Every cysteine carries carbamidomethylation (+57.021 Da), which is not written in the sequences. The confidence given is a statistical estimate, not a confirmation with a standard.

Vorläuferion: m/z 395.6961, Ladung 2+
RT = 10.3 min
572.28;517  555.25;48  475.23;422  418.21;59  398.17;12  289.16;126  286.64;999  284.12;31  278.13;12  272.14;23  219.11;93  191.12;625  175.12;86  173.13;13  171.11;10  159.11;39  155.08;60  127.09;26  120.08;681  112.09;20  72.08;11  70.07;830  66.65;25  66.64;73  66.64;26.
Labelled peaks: 175.12 (y1 +R), 289.16 (y2 +N), 418.21 (y3 +E), 475.23 (y4 +G), 572.28 (y5 +P), 286.64 (y5^2+), 219.11 (b2 +AF), 272.14 (y2-17), 555.25 (y5-17), 278.13 (y5-17^2+), 191.12 (a2), 127.09 (internal PG-28), 155.08 (internal PG), 284.12 (internal PGE), 398.17 (internal PGEN), 70.07 (P immonium), 112.09 (R-17 immonium), 120.08 (F immonium)
Shortlist:
- AFPGENR [0.99]
Molecular formula: C34H51N11O11 | Theoretical neutral mass: 789.3770 Da | Bond coverage: 5 of 6 | Measured neutral mass: 789.378 Da

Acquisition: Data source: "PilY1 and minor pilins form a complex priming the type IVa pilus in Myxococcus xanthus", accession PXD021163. Taxon: Myxococcus xanthus DK 1622. Sample details: strain: DK1622 derivative. Digestion enzyme: trypsin. Instrument | Q Exactive.